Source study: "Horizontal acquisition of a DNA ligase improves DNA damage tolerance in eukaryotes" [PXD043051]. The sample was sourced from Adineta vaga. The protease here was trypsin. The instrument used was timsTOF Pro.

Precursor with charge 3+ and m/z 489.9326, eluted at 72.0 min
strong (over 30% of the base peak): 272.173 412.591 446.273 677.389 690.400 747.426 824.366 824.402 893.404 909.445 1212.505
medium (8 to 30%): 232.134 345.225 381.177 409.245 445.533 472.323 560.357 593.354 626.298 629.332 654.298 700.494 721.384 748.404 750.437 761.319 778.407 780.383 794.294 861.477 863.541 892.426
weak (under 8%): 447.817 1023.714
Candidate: NLGHWLGMITIGR [confident]
Chemical formula: C66H106N20O16S
Monoisotopic mass: 1466.7816 Da
Error: -3.9 ppm
Bond coverage: 6 of 12
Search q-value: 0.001
Observed mass: 1466.776 Da
Fragment matches:
- y3, 345.225
- y4, 446.273
- y12++, 677.389
- y6, 690.400
- b6, 721.384
- y7, 747.426
- b7, 778.407
- b8-NH3, 892.426
- b8, 909.445